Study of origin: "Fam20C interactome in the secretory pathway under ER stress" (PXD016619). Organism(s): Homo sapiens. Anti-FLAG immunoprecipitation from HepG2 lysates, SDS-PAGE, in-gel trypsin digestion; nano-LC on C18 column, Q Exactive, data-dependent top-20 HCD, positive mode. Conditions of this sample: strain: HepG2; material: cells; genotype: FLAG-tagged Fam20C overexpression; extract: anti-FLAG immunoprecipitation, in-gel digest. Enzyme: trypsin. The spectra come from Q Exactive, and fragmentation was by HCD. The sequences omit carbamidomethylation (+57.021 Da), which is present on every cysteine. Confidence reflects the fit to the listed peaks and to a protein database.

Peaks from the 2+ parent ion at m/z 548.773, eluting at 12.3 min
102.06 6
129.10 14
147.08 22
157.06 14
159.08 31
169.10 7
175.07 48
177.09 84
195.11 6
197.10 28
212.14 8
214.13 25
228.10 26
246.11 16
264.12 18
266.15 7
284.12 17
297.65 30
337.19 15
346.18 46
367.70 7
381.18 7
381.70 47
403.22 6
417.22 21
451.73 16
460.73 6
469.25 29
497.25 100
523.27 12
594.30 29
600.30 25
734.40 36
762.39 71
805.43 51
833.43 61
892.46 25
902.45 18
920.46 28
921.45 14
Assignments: 177.09 = y2 | 264.12 = y3 | 600.30 = y7 | 214.13 = b2 | 497.25 = b5 | 594.30 = b6 | 297.65 = b6++ | 346.18 = b7++ | 762.39 = b8 | 381.70 = b8++ | 833.43 = b9 | 417.22 = b9++ | 920.46 = b10 | 460.73 = b10++ | 159.08 = y2-H2O | 246.11 = y3-H2O | 197.10 = b2-NH3 | 902.45 = b10-H2O | 451.73 = b10-H2O++ | 469.25 = a5 | 734.40 = a8 | 805.43 = a9 | 892.46 = a10 | 147.08 = int SS-CO | 157.06 = int SS-H2O | 169.10 = int PA | 175.07 = int SS | 195.11 = int PP | 266.15 = int PPA | 284.12 = int PGE | 337.19 = int PPAA | 381.18 = int PGEP | 102.06 = E immonium
Candidates, best first:
* GRPGEPPAASSA	high
Elemental formula: C45H73N15O17
Theoretical neutral mass: 1095.5309 Da
Intensity explained: 92%
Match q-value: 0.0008
Order taken from the database: G1-R2, P3-E5, S11-A12